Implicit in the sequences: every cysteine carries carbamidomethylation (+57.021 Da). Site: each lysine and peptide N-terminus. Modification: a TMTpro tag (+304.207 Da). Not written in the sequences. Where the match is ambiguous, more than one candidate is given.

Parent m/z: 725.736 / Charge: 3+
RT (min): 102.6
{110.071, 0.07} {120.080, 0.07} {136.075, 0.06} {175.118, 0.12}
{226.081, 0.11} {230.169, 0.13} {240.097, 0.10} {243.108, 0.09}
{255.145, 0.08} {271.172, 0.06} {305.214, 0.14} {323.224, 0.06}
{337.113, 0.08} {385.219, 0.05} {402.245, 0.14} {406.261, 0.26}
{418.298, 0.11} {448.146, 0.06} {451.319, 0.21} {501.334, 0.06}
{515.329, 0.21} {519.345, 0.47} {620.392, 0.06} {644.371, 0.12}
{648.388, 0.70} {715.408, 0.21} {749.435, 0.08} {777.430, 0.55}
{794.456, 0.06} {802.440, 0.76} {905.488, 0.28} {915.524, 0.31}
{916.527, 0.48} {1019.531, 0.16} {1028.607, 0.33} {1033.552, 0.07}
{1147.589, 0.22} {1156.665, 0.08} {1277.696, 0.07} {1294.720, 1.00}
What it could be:
1. TLEEQNQLLSAELGGLR | near certain, 99%
Modified residues: only the fixed ones | Molecular formula: C87[13C]7H160N24[15N]2O32 | Calculated mass: 2174.1868 Da | Intensity explained: 66% | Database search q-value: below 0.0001 | Taxon: Mus musculus | Measured neutral mass: 2174.186 Da
Marked peaks: y8 = 802.440, b3 = 648.388, b4 = 777.430, b2 = 519.345, y10 = 1028.607, y9 = 915.524, b5 = 905.488, b1 = 406.261, b7 = 1147.589, y7 = 715.408, y5 = 515.329, b6 = 1019.531, whole tag = 305.214, y4 = 402.245, y1 = 175.118, y6 = 644.371, QN internal = 243.108, a4 = 749.435, y11 = 1156.665, b2-18 = 501.334, y2-17 = 271.172, a3 = 620.392, y4-17 = 385.219

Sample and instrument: Sample source (organism): Mus musculus. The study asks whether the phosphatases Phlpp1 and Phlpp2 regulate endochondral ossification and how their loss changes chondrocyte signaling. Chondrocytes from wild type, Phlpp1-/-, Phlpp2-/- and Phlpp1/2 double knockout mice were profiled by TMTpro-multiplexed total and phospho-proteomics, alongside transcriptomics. Sample details: material: chondrocytes; extract: total protein (unenriched); fraction: 09. Digestion enzyme: trypsin. The instrument in this experiment was Orbitrap Fusion Lumos.